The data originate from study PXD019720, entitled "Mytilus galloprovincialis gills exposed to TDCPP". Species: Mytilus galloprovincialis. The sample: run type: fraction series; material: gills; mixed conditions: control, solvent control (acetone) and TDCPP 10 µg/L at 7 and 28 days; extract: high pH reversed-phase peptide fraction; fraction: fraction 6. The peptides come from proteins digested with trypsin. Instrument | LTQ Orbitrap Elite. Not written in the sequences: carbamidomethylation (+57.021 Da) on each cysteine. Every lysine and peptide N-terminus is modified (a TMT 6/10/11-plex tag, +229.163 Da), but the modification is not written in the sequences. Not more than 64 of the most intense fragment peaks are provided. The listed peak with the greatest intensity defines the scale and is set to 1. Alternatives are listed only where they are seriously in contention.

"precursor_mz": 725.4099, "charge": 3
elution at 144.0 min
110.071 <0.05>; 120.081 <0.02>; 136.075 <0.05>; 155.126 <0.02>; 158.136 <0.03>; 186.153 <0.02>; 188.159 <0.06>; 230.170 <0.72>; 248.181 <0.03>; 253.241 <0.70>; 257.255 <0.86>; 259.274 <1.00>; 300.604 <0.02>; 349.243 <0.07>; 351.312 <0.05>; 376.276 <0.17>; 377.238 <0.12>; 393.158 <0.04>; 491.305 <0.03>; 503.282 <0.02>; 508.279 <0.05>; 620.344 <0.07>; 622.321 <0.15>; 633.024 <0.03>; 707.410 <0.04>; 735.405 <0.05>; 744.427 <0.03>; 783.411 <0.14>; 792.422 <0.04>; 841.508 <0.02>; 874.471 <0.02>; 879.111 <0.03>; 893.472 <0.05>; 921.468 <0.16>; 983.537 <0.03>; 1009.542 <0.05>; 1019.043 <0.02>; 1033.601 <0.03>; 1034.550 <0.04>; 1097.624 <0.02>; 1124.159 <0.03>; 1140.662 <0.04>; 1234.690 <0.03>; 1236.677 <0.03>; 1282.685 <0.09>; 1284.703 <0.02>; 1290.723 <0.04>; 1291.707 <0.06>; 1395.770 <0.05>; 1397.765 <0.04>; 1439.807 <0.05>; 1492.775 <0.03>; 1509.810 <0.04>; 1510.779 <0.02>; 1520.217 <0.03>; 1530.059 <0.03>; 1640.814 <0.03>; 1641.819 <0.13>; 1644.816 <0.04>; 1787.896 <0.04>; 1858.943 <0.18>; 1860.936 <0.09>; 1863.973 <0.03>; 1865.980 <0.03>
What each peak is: 376.276 y1, 491.305 y2, 620.344 y3, 783.411 y4, 1140.662 y5, 1439.807 y8, 377.238 b1, 508.279 b2, 622.321 b3, 735.405 b4, 792.422 b5, 921.468 b6, 1034.550 b7, 349.243 a1, 707.410 a4, 893.472 a6, 120.081 imm F, 136.075 imm Y, 230.170 cleaved tag
ID: FMNLGEIKYEDK
Chance of being right: 99%
Theoretical neutral mass: 2173.2062 Da
Mass error: +0.8 ppm
Share of listed intensity explained: 32%
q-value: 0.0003
Taxon: Mytilus galloprovincialis
Order taken from the database: none